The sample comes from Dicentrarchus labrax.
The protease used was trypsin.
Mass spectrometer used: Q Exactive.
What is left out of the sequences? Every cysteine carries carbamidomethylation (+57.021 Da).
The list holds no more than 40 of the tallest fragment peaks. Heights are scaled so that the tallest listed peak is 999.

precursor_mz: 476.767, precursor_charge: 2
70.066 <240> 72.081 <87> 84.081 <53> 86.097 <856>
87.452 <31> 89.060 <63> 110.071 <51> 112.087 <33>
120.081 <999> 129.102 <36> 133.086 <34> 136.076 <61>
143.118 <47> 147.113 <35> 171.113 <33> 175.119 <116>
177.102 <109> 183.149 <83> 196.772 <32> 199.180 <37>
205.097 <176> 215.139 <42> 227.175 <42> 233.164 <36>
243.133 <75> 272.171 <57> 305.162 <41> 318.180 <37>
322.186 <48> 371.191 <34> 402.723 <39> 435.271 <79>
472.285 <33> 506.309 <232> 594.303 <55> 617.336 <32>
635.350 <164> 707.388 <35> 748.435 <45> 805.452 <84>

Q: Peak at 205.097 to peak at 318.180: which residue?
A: gap=113.083; residue=leucine or isoleucine (L/I); residue mass=113.084

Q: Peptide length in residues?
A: Its length is 8 residues.

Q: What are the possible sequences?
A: FGLEAIFR
Posterior probability: 99%
Alternatives: n/a

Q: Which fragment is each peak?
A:
86.10,immonium L/I
112.09,immonium R-NH3
120.08,immonium F
143.12,int GL-CO
171.11,int GL
175.12,y1
177.10,a2
205.10,b2
215.14,int LE-CO
243.13,int LE
305.16,y2-NH3
318.18,b3
322.19,y2
371.19,int GLEA
435.27,y3
506.31,y4
617.34,y5-H2O
635.35,y5
748.44,y6
805.45,y7

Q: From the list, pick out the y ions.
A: y1, y2, y3, y4, y5, y6 and y7.

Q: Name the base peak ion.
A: At m/z 120.081 the ion is immonium F, which denotes the immonium ion of phenylalanine.

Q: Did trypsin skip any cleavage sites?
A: The peptide contains none.

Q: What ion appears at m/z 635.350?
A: At m/z 635.350 the ion is y5, which denotes the last 5 residues (EAIFR), charge 1+.